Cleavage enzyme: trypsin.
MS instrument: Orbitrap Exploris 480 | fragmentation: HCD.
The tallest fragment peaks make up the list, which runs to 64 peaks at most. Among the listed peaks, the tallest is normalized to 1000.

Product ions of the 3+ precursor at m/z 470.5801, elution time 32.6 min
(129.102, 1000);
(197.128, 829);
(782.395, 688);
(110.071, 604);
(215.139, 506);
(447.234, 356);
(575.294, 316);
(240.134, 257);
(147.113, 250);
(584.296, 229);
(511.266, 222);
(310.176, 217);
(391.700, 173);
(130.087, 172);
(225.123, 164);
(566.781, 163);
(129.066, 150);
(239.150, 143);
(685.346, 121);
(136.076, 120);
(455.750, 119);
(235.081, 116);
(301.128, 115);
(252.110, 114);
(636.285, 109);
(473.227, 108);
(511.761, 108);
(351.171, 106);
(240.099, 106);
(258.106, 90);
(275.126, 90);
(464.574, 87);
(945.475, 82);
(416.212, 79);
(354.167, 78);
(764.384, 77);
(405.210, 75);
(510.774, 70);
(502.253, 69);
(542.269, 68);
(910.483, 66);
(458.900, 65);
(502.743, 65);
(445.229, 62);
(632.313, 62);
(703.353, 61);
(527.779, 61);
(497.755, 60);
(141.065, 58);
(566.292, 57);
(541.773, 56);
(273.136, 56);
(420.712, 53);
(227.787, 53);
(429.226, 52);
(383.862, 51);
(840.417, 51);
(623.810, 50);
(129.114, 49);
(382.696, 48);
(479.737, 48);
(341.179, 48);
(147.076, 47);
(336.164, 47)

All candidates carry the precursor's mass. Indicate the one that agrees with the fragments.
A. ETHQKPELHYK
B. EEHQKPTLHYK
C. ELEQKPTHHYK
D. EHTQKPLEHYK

C, ELEQKPTHHYK.

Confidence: 0.90
Annotated peaks:
147.113  y1
310.176  y2
447.234  y3
584.296  y4
685.346  y5
782.395  y6
391.700  y6++
910.483  y7
455.750  y7++
632.313  b10++
129.102  y1-H2O
130.087  y1-NH3
147.076  y2-NH3++
429.226  y3-H2O
764.384  y6-H2O
382.696  y6-H2O++
510.774  y8-H2O++
511.266  y8-NH3++
575.294  y9-H2O++
225.123  b2-H2O
354.167  b3-H2O
405.210  b7-NH3++
945.475  b8-H2O
541.773  b9-H2O++
542.269  b9-NH3++
215.139  a2
464.574  parent-H2O+++
240.099  EQ-H2O internal
258.106  EQ internal
273.136  HY-CO internal
275.126  HH internal
301.128  HY internal
336.164  PTH internal
473.227  PTHH internal
636.285  PTHHY internal
110.071  imm H
136.076  imm Y